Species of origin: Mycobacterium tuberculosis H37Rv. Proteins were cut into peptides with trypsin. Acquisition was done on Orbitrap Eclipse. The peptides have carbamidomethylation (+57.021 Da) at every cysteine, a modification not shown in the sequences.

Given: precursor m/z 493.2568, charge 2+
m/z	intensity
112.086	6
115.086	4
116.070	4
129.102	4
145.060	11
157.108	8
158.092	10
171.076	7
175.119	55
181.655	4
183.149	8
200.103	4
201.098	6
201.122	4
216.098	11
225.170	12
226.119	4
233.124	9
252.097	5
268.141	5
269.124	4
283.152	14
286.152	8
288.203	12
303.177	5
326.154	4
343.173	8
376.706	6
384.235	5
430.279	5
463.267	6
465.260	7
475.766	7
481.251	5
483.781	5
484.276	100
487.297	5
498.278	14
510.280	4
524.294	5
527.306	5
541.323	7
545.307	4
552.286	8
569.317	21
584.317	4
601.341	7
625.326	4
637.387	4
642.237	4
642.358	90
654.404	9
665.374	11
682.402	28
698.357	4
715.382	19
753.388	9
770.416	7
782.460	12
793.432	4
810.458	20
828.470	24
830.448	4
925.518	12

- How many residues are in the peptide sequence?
  9 amino acid residues.

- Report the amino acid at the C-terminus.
  Arginine, R.

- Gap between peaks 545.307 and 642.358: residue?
  For a gap of 97.051, the match is proline (P), with residue mass 97.053.

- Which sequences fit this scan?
  SGAQPQEIR - 0.99

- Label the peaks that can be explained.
  112.086	immonium R-NH3
145.060	b2
157.108	y1-H2O
158.092	y1-NH3
175.119	y1
216.098	b3
288.203	y2
376.706	y6-H2O²⁺
545.307	y4
625.326	y5-NH3
642.358	y5
753.388	y6-NH3
770.416	y6
Likely also present: RINNALQR (2+, m/z 492.79): y2 303.177, b3 384.235, y4 487.297, b4 498.278, b5 569.317, y5 601.341, b6 682.402, y6 715.382, b7 810.458, y7 828.470